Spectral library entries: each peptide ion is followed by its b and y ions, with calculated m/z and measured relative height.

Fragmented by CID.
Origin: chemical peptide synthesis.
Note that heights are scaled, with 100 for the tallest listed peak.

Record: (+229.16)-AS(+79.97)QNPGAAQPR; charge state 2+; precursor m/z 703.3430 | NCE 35
* (272.172, 39) (y2)
* (300.167, 3) (y6++)
* (301.207, 28) (b1)
* (400.230, 21) (y3)
* (468.206, 23) (b2)
* (471.267, 27) (y4)
* (542.305, 10) (y5)
* (553.243, 3) (y10++)
* (596.264, 13) (b3)
* (599.326, 15) (y6)
* (696.379, 87) (y7)
* (710.307, 37) (b4)
* (807.360, 5) (b5)
* (810.422, 41) (y8)
* (864.381, 8) (b6)
* (935.419, 19) (b7)
* (938.480, 100) (y9)
* (1006.456, 28) (b8)
* (1105.479, 12) (y10)
* (1134.514, 59) (b9)
* (1231.567, 4) (b10)

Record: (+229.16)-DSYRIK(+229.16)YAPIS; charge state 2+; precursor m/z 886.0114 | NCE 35
* (316.187, 2) (y3)
* (345.197, 3) (b1)
* (432.229, 1) (b2)
* (510.818, 2) (y7++)
* (588.869, 2) (y8++)
* (611.371, 7) (b6++)
* (670.400, 7) (y9++)
* (692.903, 11) (b7++)
* (713.916, 100) (y10++)
* (728.422, 43) (b8++)
* (751.394, 3) (b4)
* (776.948, 18) (b9++)
* (833.490, 63) (b10++)
* (864.478, 8) (b5)
* (907.545, 2) (y6)
* (1020.629, 3) (y7)
* (1221.736, 2) (b6)
* (1384.799, 1) (b7)
* (1426.826, 4) (y10)
* (1455.836, 8) (b8)

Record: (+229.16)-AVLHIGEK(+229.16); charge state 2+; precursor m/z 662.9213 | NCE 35
* (301.207, 28) (b1)
* (338.216, 3) (y4++)
* (376.276, 100) (y1)
* (400.276, 61) (b2)
* (406.745, 3) (y5++)
* (410.766, 4) (b6++)
* (463.287, 13) (y6++)
* (475.287, 19) (b7++)
* (505.318, 13) (y2)
* (512.821, 21) (y7++)
* (513.360, 64) (b3)
* (562.340, 88) (y3)
* (650.419, 70) (b4)
* (675.424, 44) (y4)
* (763.503, 48) (b5)
* (812.483, 74) (y5)
* (820.524, 7) (b6)
* (925.567, 50) (y6)
* (949.567, 62) (b7)
* (1024.635, 28) (y7)

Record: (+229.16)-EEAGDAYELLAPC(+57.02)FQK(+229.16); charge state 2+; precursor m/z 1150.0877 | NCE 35
* (359.213, 2) (b1)
* (376.276, 3) (y1)
* (488.255, 6) (b2)
* (504.334, 3) (y2)
* (559.292, 4) (b3)
* (616.314, 3) (b4)
* (651.403, 5) (y3)
* (731.341, 46) (b5)
* (802.378, 10) (b6)
* (811.433, 3) (y4)
* (908.486, 100) (y5)
* (965.441, 12) (b7)
* (979.523, 45) (y6)
* (1092.607, 16) (y7)
* (1094.484, 24) (b8)
* (1205.691, 13) (y8)
* (1207.568, 26) (b9)
* (1320.652, 40) (b10)
* (1334.734, 8) (y9)
* (1391.689, 51) (b11)
* (1497.797, 6) (y10)
* (1568.834, 22) (y11)
* (1683.861, 1) (y12)
* (1740.883, 3) (y13)
* (1811.920, 2) (y14)
* (1923.900, 1) (b15)
* (1940.963, 1) (y15)

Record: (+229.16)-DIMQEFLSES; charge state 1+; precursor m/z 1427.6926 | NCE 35
* (458.281, 8) (b2)
* (589.322, 10) (b3)
* (717.380, 20) (b4)
* (846.423, 55) (b5)
* (993.491, 85) (b6)
* (1083.503, 1) (y9)
* (1106.575, 100) (b7)
* (1193.607, 48) (b8)
* (1322.650, 66) (b9)

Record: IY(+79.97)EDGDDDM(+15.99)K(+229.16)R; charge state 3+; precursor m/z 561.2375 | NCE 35
* (175.119, 1) (y1)
* (340.210, 13) (y3++)
* (357.121, 37) (b2)
* (397.723, 23) (y4++)
* (455.237, 33) (y5++)
* (486.164, 12) (b3)
* (512.750, 5) (y6++)
* (532.377, 8) (y2)
* (541.261, 48) (y7++)
* (598.774, 38) (y8++)
* (601.191, 10) (b4)
* (658.212, 1) (b5)
* (663.296, 100) (y9++)
* (679.412, 1) (y3)
* (754.297, 7) (b10++)
* (773.239, 7) (b6)
* (784.810, 74) (y10++)
* (888.266, 4) (b7)
* (1003.293, 2) (b8)

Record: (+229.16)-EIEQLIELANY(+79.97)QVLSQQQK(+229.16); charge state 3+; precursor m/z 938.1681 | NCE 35
* (359.213, 3) (b1)
* (376.276, 34) (y1)
* (424.245, 3) (y5++)
* (472.297, 7) (b2)
* (480.787, 4) (y6++)
* (504.334, 25) (y2)
* (530.322, 3) (y7++)
* (594.351, 6) (y8++)
* (601.339, 5) (b3)
* (632.393, 39) (y3)
* (715.866, 9) (y9++)
* (729.398, 6) (b4)
* (760.451, 29) (y4)
* (772.887, 7) (y10++)
* (808.406, 13) (y11++)
* (842.482, 23) (b5)
* (847.484, 100) (y5)
* (864.948, 18) (y12++)
* (929.469, 21) (y13++)
* (955.566, 35) (b6)
* (960.568, 34) (y6)
* (986.011, 5) (y14++)
* (1042.553, 6) (y15++)
* (1059.636, 10) (y7)
* (1084.609, 32) (b7)
* (1106.582, 4) (y16++)
* (1187.695, 9) (y8)
* (1197.693, 40) (b8)
* (1227.646, 1) (y18++)
* (1268.730, 39) (b9)
* (1382.773, 5) (b10)
* (1430.724, 2) (y9)
* (1544.767, 2) (y10)
* (1615.804, 1) (y11)
* (1625.802, 7) (b11)
* (1753.861, 2) (b12)
* (1852.930, 3) (b13)
* (1966.014, 3) (b14)

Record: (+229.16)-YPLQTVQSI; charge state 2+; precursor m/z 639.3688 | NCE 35
* (219.134, 9) (y2)
* (347.193, 34) (y3)
* (393.234, 21) (b1)
* (446.261, 4) (y4)
* (547.309, 11) (y5)
* (603.370, 9) (b3)
* (675.367, 6) (y6)
* (731.429, 19) (b4)
* (832.477, 15) (b5)
* (885.504, 19) (y8)
* (931.545, 100) (b6)
* (1059.604, 28) (b7)